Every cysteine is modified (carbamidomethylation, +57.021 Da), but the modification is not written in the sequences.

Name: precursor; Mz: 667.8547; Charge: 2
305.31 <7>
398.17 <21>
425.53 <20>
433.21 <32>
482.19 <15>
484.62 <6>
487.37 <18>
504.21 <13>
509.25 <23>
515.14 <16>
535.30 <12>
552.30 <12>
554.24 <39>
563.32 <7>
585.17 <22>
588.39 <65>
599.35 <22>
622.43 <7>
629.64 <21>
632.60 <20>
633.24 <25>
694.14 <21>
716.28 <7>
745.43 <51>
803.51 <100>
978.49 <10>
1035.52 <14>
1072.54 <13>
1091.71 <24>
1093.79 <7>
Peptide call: [+27.9949]-EFQVPTFTIPK
Reliability: fairly confident
PTMs: formylation on the N-terminus; Monoisotopic mass: 1333.6918 Da; Matched intensity: 37%; Backbone bonds with an ion: 5 of 10; Taxon: Homo sapiens
Matched peaks: 803.51 = y7 | 305.31 = b2 | 433.21 = b3 | 978.49 = b8 | 1091.71 = b9 | 588.39 = y5-NH3 | 504.21 = a4

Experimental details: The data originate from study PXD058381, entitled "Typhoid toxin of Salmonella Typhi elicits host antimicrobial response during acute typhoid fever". The sample was sourced from Homo sapiens. Sample details: material: blood plasma, immunodepleted of 14 abundant proteins. enzyme=trypsin. These are CID spectra acquired on LTQ Orbitrap Elite. Fragment tolerance: 0.5 m/z.